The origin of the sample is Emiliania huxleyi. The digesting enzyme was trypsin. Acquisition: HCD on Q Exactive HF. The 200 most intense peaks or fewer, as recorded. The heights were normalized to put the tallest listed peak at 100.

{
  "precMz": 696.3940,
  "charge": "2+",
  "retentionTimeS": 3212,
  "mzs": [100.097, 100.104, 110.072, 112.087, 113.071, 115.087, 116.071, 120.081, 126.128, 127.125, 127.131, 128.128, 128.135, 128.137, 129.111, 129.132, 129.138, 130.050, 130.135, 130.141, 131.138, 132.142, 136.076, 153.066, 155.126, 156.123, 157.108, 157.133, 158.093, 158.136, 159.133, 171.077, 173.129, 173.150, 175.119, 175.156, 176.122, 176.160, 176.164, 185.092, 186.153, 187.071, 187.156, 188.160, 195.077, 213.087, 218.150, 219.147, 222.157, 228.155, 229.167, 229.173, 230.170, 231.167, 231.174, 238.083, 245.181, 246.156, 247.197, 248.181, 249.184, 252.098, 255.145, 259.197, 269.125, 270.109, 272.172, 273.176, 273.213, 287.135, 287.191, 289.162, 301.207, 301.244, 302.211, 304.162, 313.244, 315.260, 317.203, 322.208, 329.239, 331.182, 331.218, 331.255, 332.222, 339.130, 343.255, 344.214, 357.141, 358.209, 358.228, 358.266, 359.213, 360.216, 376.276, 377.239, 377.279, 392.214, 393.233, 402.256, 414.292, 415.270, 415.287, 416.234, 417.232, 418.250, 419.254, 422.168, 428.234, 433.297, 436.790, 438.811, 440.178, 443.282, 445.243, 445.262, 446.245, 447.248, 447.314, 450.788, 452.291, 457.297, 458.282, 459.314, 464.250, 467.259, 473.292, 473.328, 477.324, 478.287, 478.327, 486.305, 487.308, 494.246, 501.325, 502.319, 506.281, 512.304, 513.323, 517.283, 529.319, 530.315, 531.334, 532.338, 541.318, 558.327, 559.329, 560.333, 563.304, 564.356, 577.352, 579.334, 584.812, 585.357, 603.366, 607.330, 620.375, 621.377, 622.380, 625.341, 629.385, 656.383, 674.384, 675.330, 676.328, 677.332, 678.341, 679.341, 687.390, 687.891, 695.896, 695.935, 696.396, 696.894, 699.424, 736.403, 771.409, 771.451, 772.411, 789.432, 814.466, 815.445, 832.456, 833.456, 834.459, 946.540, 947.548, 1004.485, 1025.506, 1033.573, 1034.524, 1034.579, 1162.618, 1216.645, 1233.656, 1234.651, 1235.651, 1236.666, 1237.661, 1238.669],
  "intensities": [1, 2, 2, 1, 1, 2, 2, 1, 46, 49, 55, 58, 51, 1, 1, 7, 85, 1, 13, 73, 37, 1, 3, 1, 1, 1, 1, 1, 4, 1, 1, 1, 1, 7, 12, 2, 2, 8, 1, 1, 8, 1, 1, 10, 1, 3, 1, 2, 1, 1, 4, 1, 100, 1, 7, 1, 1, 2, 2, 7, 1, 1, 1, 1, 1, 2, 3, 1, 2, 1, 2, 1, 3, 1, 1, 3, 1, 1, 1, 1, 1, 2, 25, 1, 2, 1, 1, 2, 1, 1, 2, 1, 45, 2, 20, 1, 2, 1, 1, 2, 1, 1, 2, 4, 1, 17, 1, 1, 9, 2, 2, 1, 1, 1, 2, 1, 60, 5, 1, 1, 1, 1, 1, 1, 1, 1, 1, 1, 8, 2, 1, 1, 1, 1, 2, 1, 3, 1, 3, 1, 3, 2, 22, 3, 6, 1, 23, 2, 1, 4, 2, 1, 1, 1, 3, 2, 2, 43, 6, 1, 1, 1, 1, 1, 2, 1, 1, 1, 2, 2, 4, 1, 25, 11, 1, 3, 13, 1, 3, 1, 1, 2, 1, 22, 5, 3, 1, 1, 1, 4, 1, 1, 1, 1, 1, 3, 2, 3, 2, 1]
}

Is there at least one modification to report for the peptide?
Yes. To be listed: a TMT 6/10/11-plex tag on the N-terminus and a TMT 6/10/11-plex tag on K9.

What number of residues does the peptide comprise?
9 amino acid residues.

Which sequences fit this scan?
- (tmt)-ESLPDGSTK(tmt) [secure, 99%]

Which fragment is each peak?
126.128 tag reporter
127.125 tag reporter
127.131 tag reporter
128.128 tag reporter
128.135 tag reporter
128.137 tag reporter
129.132 tag reporter
129.138 tag reporter
130.135 tag reporter
130.141 tag reporter
131.138 tag reporter
132.142 tag reporter isotope
185.092 PD-CO internal
213.087 PD internal
230.170 whole tag
231.174 whole tag isotope
270.109 PDG internal
331.218 a1+
332.222 a1+ isotope
357.141 PDGS internal
358.266 y1-H2O+
359.213 b1+
360.216 b1+ isotope
376.276 y1+
377.279 y1+ isotope
417.232 y6++
418.250 a2+
419.254 a2+ isotope
428.234 b2-H2O+
446.245 b2+
447.248 b2+ isotope
459.314 y2-H2O+
477.324 y2+
478.327 y2+ isotope
531.334 a3+
532.338 a3+ isotope
541.318 b3-H2O+
559.329 b3+
560.333 b3+ isotope
564.356 y3+
603.366 y4-H2O+
621.377 y4+
622.380 y4+ isotope
656.383 b4+
687.390 precursor-H2O++
687.891 precursor-H2O++ isotope
696.396 precursor++
696.894 precursor++ isotope
736.403 y5+
771.409 b5+
772.411 b5+ isotope
815.445 y6-H2O+
833.456 y6+
834.459 y6+ isotope
946.540 y7+
947.548 y7+ isotope
1033.573 y8+
1034.579 y8+ isotope
Likely interfering peptide: (tmt)-GGVSVGQSTLTR, 2+, precursor 695.90. Ions: y1+ 175.119, b2+ 344.214, b3+ 443.282, b4+ 530.315, b5+ 629.385, b7+ 814.466